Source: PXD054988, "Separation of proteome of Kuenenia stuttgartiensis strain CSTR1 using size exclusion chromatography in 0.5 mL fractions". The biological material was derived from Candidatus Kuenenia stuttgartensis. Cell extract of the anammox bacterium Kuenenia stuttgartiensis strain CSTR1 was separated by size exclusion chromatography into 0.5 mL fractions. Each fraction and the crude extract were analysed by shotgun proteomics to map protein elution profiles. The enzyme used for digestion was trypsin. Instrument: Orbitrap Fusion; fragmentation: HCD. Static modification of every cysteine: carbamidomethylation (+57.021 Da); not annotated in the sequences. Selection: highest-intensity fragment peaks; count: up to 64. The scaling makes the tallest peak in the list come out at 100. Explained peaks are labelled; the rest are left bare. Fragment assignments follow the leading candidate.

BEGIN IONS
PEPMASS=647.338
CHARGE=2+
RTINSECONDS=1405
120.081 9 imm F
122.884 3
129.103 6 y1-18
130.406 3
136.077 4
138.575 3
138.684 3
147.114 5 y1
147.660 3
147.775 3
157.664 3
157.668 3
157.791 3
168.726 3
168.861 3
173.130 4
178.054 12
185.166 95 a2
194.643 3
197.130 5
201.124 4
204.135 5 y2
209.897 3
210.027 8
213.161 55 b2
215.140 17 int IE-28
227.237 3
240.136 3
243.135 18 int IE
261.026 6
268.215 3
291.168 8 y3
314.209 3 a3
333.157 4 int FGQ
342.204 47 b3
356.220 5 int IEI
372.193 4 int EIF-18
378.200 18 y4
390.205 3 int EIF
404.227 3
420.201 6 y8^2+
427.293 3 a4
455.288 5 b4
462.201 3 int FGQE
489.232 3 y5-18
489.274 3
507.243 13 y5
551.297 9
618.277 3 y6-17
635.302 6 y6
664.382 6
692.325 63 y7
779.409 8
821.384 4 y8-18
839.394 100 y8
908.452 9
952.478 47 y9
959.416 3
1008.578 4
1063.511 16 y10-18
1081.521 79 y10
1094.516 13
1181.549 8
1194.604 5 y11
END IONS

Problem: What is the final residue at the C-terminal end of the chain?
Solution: Lysine (K)

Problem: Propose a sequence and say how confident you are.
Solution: VIEIFGQESSGK [0.99]

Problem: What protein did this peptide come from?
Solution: Protein RecA (recA, Q1PYI7, Kuenenia stuttgartiensis), residues 68 to 79.

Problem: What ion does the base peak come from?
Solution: You are looking at y8 at m/z 839.394, which corresponds to the last 8 residues (FGQESSGK), charge 1+.